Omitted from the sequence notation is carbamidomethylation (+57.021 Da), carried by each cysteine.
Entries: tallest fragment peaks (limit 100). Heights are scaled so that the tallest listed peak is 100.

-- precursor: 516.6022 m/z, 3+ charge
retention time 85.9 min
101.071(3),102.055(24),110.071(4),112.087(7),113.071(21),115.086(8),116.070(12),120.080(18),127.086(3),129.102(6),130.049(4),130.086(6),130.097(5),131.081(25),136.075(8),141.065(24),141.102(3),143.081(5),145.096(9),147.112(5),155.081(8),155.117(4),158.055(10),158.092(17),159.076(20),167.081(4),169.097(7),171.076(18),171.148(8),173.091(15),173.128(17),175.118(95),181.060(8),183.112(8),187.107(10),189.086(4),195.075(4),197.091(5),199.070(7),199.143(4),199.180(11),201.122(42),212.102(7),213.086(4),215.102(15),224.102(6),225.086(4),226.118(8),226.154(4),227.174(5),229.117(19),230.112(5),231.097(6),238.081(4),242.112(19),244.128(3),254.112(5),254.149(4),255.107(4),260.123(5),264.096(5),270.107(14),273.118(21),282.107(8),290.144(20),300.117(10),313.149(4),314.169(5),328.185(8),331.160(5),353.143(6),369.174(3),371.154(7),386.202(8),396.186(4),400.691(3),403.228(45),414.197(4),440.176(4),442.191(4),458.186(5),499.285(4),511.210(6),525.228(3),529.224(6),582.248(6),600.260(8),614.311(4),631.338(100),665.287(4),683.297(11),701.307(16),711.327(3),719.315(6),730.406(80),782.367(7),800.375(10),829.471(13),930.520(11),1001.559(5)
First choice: GTESTAATVVDLIDR (prob. 0.99)
Modified residues: none; Mass error: +0.6 ppm; Explained intensity: 73%; Bonds covered: 9 of 14; Neutral mass: 1546.785 Da
Matched peaks: 102.06 (imm. E), 112.09 (imm. R-NH3), 115.09 (AA-CO internal), 131.08 (a(2)), 141.07 (b(2)-H2O), 143.08 (AA internal), 145.10 (TA-CO internal), 155.08 (TA-H2O internal), 158.09 (y(1)-NH3), 159.08 (b(2)), 171.08 (ST-H2O internal), 171.15 (VV-CO internal), 173.09 (TA internal), 173.13 (TV-CO internal), 175.12 (y(1)), 183.11 (TV-H2O internal), 187.11 (VD-CO internal), 189.09 (ST internal), 199.14 (VV internal), 199.18 (LI-CO internal), 201.12 (TV internal), 213.09 (TE-H2O internal), 215.10 (VD internal), 226.12 (TAA-H2O internal), 227.17 (LI internal), 229.12 (DL internal), 231.10 (TE internal), 244.13 (TAA internal), 260.12 (a(3)), 270.11 (b(3)-H2O), 273.12 (y(2)-NH3), 290.14 (y(2)), 314.17 (VVD internal), 328.19 (VDL internal), 331.16 (STAA internal), 386.20 (y(3)-NH3), 403.23 (y(3)), 458.19 (b(5)-H2O), 499.29 (y(4)-NH3), 529.22 (b(6)-H2O), 600.26 (b(7)-H2O), 614.31 (y(5)-NH3), 631.34 (y(5)), 701.31 (b(8)-H2O), 719.32 (b(8)), 730.41 (y(6)), 800.38 (b(9)-H2O), 829.47 (y(7)), 930.52 (y(8)), 1001.56 (y(9))

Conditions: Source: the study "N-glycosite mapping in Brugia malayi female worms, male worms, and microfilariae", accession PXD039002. The origin of the sample is Brugia malayi. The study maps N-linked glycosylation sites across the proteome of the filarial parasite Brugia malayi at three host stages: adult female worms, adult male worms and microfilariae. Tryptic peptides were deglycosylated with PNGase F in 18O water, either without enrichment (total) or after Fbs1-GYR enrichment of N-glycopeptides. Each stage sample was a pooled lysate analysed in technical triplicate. Recorded for this sample: material: microfilariae; time: microfilariae; treatment: PNGase F deglycosylation in 18O water; extract: total tryptic peptides (no enrichment). The proteins were cleaved with trypsin. The instrument was Q Exactive, and the fragmentation method was HCD.